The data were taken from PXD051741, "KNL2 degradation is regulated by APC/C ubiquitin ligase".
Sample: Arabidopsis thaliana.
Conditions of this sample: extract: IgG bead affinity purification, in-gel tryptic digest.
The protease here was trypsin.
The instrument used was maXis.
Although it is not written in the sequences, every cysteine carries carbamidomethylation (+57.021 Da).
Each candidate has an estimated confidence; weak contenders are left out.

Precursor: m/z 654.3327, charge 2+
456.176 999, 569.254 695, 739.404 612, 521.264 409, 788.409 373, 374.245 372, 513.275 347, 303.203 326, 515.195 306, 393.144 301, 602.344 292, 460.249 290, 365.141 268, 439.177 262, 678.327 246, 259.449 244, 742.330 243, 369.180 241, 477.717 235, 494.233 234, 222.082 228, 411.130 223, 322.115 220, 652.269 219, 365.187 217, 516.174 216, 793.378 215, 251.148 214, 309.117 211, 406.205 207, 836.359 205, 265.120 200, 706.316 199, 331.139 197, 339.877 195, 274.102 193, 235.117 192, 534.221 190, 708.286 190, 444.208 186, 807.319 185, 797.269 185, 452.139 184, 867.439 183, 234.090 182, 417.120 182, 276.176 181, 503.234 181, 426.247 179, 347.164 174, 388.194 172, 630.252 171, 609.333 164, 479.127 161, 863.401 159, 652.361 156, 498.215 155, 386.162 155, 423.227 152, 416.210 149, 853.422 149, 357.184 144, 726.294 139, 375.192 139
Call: none found